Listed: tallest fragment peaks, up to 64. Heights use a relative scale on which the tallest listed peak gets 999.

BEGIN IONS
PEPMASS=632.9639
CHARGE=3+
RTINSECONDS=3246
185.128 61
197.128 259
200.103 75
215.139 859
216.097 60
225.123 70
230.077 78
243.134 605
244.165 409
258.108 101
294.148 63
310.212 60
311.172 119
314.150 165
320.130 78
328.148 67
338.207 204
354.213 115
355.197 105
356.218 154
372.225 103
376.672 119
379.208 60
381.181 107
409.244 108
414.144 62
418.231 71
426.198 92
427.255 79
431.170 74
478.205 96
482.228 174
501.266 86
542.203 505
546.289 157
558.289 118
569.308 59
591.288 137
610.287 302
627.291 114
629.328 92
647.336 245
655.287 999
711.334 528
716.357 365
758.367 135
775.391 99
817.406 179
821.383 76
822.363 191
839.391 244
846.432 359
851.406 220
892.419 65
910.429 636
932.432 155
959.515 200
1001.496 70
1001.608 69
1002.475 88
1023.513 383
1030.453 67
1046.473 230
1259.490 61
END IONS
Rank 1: M[Oxidation]EHQIPVNDTSQEQPK
Conf.: 0.99
Lower-ranked matches: none found
Modified residues: oxidation on M1
Molecular formula: C78H125N23O30S
Error: +0.8 ppm
Matched intensity: 37%
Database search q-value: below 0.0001
Fragment assignments: y2 = 244.165, internal IPV = 310.212, internal PVN = 311.172, b5²⁺ = 328.148, y3-H2O = 354.213, y3-NH3 = 355.197, y3 = 372.225, b6²⁺ = 376.672, internal HQI = 379.208, b3 = 414.144, internal PVND = 426.198, b4-CH4SO = 478.205, y4 = 501.266, b4 = 542.203, b5-CH4SO = 591.288, precursor-NH3³⁺ = 627.291, y5 = 629.328, b5 = 655.287, y6 = 716.357, y7 = 817.406, b7 = 851.406, y8 = 932.432, y9 = 1046.473
Probable co-eluting peptide: EIIAQTGATSM[Oxidation]K [z=2] - b2 = 243.134, y2 = 294.148, b3 = 356.218, y3 = 381.181, b4 = 427.255, y4 = 482.228, y6 = 610.287, y7 = 711.334, y8 = 839.391, y9 = 910.429, y10 = 1023.513

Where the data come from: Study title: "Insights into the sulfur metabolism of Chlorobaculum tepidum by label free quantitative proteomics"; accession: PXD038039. Biological source: Chlorobaculum tepidum TLS. The sample: material: whole cell lysate; time: 40 hours post incubation. The digest was prepared with trypsin. For these spectra the fragmentation method was HCD.